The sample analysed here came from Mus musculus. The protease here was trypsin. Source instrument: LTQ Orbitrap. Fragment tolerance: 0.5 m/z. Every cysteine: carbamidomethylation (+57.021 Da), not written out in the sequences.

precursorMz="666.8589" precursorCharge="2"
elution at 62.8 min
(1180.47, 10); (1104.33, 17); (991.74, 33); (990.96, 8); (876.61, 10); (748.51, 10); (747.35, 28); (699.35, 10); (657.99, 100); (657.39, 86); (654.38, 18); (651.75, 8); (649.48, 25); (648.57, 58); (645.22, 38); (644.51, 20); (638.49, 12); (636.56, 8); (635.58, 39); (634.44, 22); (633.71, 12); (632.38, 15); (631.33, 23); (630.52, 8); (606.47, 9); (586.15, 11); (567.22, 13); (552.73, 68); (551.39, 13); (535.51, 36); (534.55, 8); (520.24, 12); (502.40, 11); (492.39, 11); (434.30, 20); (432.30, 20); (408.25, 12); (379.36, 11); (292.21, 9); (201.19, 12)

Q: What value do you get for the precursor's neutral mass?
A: 1331.703 Da, where the mass equals 2 times (m/z − 1.00728).

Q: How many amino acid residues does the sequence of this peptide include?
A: It has 12 residues.

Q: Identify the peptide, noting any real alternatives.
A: DIIDELVTSGHK[Label:13C(6)]
Chance of being right: 99%

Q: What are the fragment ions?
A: y4 = 434.30, y5 = 535.51, y6 = 634.44, y7 = 747.35, y8 = 876.61, y9 = 991.74, y10²⁺ = 552.73, b5 = 586.15, b6 = 699.35, b11 = 1180.47, a2 = 201.19, p-H2O²⁺ = 657.99, y7 13C = 748.51

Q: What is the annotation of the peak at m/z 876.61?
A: The identity of the m/z 876.61 peak is y8: the last 8 residues (ELVTSGHK), charge 1+.

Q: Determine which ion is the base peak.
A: The ion at m/z 657.99 is p-H2O²⁺, corresponding to the whole peptide after loss of water.